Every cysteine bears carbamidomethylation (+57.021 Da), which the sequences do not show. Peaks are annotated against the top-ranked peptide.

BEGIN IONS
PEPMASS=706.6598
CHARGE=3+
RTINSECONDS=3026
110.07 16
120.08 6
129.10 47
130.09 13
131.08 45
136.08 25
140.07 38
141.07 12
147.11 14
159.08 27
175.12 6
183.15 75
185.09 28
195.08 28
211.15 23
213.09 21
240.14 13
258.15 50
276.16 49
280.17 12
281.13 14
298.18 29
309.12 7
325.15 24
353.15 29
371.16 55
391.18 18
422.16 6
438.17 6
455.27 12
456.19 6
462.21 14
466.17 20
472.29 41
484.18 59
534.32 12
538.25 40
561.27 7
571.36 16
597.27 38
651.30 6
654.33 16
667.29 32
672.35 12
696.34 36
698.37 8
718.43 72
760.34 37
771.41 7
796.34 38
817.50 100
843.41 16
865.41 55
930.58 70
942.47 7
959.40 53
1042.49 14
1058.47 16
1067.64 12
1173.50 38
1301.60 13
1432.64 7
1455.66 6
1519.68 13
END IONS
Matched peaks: 120.08 (imm(F)); 129.10 (y1-H2O); 130.09 (y1-NH3); 136.08 (imm(Y)); 147.11 (y1); 213.09 (b2-H2O); 258.15 (y2-H2O); 276.16 (y2); 280.17 (internal PIS-H2O); 298.18 (internal PIS); 371.16 (b4-H2O); 391.18 (y3); 422.16 (internal YEE); 462.21 (internal SMKD); 538.25 (y4); 651.30 (y10++); 667.29 (y5); 672.35 (internal PISMKD); 760.34 (y12++); 796.34 (y6); 865.41 (y14++); 959.40 (y7); 1042.49 (b10-H2O); 1058.47 (y8); 1173.50 (y9); 1301.60 (y10); 1432.64 (y11); 1519.68 (y12)
Peptide call: ETGTPISMKDVYEEFDEK (confidence 0.99)
Chemical formula: C92H140N20O35S
Precursor error: +3.1 ppm
Explained intensity: 43%
Source protein: DNA polymerase alpha catalytic subunit (POLA1, P09884)
Position in protein: 403-420
Taxon: Homo sapiens
Measured neutral mass: 2116.958 Da
Residues the ladder does not order: E1-T4, P5-I6

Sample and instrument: The biological material was derived from Homo sapiens. Enzymatic digestion was performed using trypsin. Fragmentation method: HCD.